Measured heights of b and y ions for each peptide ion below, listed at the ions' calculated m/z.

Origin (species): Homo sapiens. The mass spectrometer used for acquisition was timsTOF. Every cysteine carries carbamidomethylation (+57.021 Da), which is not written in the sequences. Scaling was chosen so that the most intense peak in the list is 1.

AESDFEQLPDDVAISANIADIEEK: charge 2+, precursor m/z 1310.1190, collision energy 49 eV
405.198:0.76 y3
518.282:0.82 y4
550.214:0.72 b5
633.309:0.45 y5
679.257:0.30 b6
704.346:0.23 y6
807.316:0.45 b7
817.430:0.61 y7
920.400:1.00 b8
931.473:0.20 y8
1002.510:0.30 y9
1089.542:0.38 y10
1202.626:0.71 y11
1247.506:0.16 b11
1273.663:0.27 y12
1346.575:0.40 b12
1372.732:0.14 y13
1487.759:0.24 y14
1530.696:0.21 b14
1617.728:0.29 b15
1699.839:0.25 y16

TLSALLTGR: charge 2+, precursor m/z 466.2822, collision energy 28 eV
215.139:0.07 b2
232.140:0.15 y2
302.171:0.08 b3
333.188:0.10 y3
446.272:0.09 y4
486.292:0.03 b5
559.356:0.21 y5
630.393:0.13 y6
700.424:0.04 b7
717.425:1.00 y7
830.509:0.06 y8

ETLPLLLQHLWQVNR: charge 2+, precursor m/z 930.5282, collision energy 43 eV
231.098:0.42 b2
289.162:0.55 y2
344.182:0.55 b3
388.230:1.00 y3
441.234:0.41 b4
516.289:0.97 y4
554.318:0.55 b5
667.403:0.63 b6
702.368:0.71 y5
780.487:0.33 b7
815.452:0.33 y6
908.545:0.30 b8
952.511:0.25 y7
1045.604:0.26 b9
1080.570:0.33 y8
1158.688:0.25 b10
1193.654:0.42 y9
1306.738:0.54 y10
1344.767:0.37 b11
1419.822:0.34 y11
1472.826:0.26 b12
1516.875:0.67 y12
1571.894:0.18 b13
1685.937:0.22 b14

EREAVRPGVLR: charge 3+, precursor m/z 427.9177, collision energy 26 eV
271.176:0.25 y5^2
371.204:0.66 b6^2
398.761:0.44 y7^2
415.194:0.65 b3
434.280:0.53 y8^2
444.293:0.52 y4
448.241:0.61 b8^2
486.231:0.37 b4
497.775:1.00 b9^2
498.801:0.58 y9^2
541.346:0.43 y5
554.317:0.70 b10^2
585.299:0.24 b5
994.543:0.24 b9

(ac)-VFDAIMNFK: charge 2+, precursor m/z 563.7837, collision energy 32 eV
289.155:0.35 b2
294.181:0.34 y2
404.182:0.67 b3
408.224:0.81 y3
475.219:0.40 b4
539.265:0.58 y4
588.303:0.21 b5
652.349:0.62 y5
723.386:0.51 y6
838.413:1.00 y7
985.481:0.96 y8

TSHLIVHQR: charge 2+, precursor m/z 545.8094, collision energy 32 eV
303.178:0.16 y2
326.146:0.10 b3
439.230:0.17 b4
440.236:0.24 y3
652.389:1.00 y5
788.441:0.07 b7
902.532:0.14 y7
916.500:0.06 b8

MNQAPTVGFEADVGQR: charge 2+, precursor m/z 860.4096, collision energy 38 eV
360.199:1.00 y3
374.149:0.86 b3
445.186:0.66 b4
459.267:0.56 y4
574.294:0.62 y5
643.287:0.36 b6
645.331:0.85 y6
742.355:0.72 b7
774.374:0.61 y7
799.377:0.52 b8
946.445:0.65 b9
978.464:0.33 y9
1275.633:0.38 y12

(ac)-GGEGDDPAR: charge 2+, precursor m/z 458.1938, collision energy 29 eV
343.209:1.00 y3
458.152:0.83 b5
458.236:0.95 y4
573.179:0.38 b6
573.263:0.77 y5
630.284:1.00 y6

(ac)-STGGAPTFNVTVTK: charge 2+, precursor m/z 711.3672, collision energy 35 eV
231.098:0.43 b2
248.160:0.43 y2
288.119:0.39 b3
345.140:1.00 b4
416.178:0.70 b5
448.277:0.50 y4
547.345:0.54 y5
614.278:0.43 b7
661.388:0.26 y6
761.346:0.18 b8
808.456:0.16 y7
909.504:0.43 y8
974.458:0.27 b10
1006.557:0.31 y9
1077.594:0.14 y10
1134.615:0.18 y11
1174.574:0.16 b12
1191.637:0.31 y12
1275.622:0.16 b13
1292.684:0.23 y13

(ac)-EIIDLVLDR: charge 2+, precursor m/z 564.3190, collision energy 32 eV
285.145:0.18 b2
403.230:0.41 y3
502.298:0.17 y4
513.255:0.11 b4
615.382:0.19 y5
626.340:0.21 b5
725.408:0.13 b6
730.409:0.74 y6
843.493:1.00 y7
956.578:0.14 y8

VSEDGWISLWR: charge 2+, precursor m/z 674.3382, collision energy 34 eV
316.150:0.24 b3
361.198:0.19 y2
431.177:0.35 b4
474.282:0.31 y3
488.199:0.36 b5
561.314:0.61 y4
674.278:0.41 b6
674.398:1.00 y5
787.362:0.21 b7
860.478:0.35 y6
874.394:0.18 b8
917.499:0.13 y7
1032.526:0.54 y8
1161.569:0.42 y9
1248.601:0.38 y10

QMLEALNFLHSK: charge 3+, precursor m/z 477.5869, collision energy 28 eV
234.145:0.68 y2
316.182:0.49 y5^2
371.204:0.53 y3
373.190:0.28 b3
429.745:1.00 y7^2
484.288:0.21 y4
529.785:0.68 y9^2
573.270:0.39 b5
586.327:0.50 y10^2
631.356:0.49 y5
686.354:0.27 b6
745.399:0.41 y6
858.483:0.39 y7
929.520:0.39 y8
1058.563:0.53 y9

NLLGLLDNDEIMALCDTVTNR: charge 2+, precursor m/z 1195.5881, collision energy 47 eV
341.218:0.62 b3
398.240:0.71 b4
489.278:0.80 y4
511.324:0.52 b5
590.326:0.45 y5
624.408:1.00 b6
705.353:0.42 y6
865.383:0.57 y7
968.505:0.42 b9
978.467:0.57 y8
1049.504:1.00 y9
1097.547:0.33 b10
1180.545:0.44 y10
1210.631:0.42 b11

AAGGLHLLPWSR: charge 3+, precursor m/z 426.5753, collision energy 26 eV
448.230:0.48 y3
454.759:1.00 y7^2
511.301:0.84 y8^2
545.283:0.70 y4
568.322:0.37 y10^2
603.841:0.75 y11^2
620.352:0.46 b7
658.367:0.90 y5
771.451:0.26 y6
908.510:0.42 y7